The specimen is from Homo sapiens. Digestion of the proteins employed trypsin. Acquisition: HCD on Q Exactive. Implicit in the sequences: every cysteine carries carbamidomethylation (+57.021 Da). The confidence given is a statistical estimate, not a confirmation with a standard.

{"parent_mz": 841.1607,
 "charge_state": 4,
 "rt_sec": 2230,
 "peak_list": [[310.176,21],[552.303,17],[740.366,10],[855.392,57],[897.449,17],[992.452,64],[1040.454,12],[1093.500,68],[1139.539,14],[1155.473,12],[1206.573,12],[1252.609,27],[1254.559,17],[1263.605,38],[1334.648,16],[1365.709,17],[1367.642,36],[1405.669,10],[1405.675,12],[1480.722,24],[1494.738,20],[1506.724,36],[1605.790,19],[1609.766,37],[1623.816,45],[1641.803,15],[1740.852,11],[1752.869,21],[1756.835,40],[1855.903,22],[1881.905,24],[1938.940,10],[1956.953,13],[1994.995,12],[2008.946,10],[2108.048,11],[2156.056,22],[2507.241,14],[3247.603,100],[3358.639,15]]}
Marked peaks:
m/z 1093.500: y9
m/z 992.452: y8
m/z 855.392: b7
m/z 1623.816: y28++
m/z 1756.835: b14
m/z 1263.605: y11
m/z 1609.766: b13
m/z 1367.642: b11
m/z 1506.724: y14
m/z 1480.722: b12
m/z 1881.905: y17
m/z 1855.903: b15
m/z 2156.056: b19
m/z 1752.869: y16
m/z 310.176: y2
m/z 1605.790: y15
m/z 552.303: y4
m/z 1254.559: b10
m/z 1334.648: y12
m/z 2507.241: b22
m/z 1956.953: b16
m/z 1155.473: b9
m/z 1994.995: y18
m/z 1206.573: y10
m/z 1405.675: y13
m/z 1405.669: b25++
m/z 1938.940: b16-H2O
m/z 740.366: b6
Likeliest peptide: DPNEKRDH(ox)M(ox)VLLEFVTAAGITHGMDELYK
Probability: 65%
Competing matches: DP(ox)NEKRDHM(ox)VLLEFVTAAGITHGMDELYK - 35%